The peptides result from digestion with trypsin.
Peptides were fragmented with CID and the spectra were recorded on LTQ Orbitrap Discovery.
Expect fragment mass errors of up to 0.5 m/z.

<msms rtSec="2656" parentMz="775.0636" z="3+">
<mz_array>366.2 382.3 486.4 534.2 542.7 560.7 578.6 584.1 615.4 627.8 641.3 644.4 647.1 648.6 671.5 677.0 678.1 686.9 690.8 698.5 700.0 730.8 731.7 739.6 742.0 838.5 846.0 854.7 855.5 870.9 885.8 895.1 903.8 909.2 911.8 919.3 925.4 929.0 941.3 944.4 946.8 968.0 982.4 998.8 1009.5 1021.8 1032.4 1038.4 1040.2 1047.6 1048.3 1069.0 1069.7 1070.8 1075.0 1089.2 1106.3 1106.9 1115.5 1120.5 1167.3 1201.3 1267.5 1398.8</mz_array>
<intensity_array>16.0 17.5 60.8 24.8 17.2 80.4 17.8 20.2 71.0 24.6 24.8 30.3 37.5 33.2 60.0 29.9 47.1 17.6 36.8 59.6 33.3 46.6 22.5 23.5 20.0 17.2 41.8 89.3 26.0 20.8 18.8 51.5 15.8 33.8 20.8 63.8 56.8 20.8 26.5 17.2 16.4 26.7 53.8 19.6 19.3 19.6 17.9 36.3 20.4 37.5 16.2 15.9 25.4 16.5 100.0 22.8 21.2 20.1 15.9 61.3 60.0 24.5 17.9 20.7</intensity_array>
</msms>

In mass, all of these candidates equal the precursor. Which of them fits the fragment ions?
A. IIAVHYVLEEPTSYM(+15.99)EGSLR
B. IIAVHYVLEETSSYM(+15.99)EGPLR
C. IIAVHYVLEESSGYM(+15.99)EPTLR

Candidate C, IIAVHYVLEESSGYM(+15.99)EPTLR. Matched b and y ions per candidate: 10 for A, 11 for B and 20 for C.

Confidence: 99%
Peak assignments: {"y4": 486.4, "y5": 615.4, "y7": 925.4, "y8": 982.4, "y9": 1069.7, "y10++": 578.6, "b5": 534.2, "b9": 1038.4, "b10++": 584.1, "b11++": 627.8, "b12++": 671.5, "b13": 1398.8, "b13++": 700.0, "b15++": 854.7, "b16++": 919.3, "b17++": 968.0, "b19++": 1075.0, "b15-H2O++": 846.0, "b18-H2O++": 1009.5, "y9 iso1": 1070.8}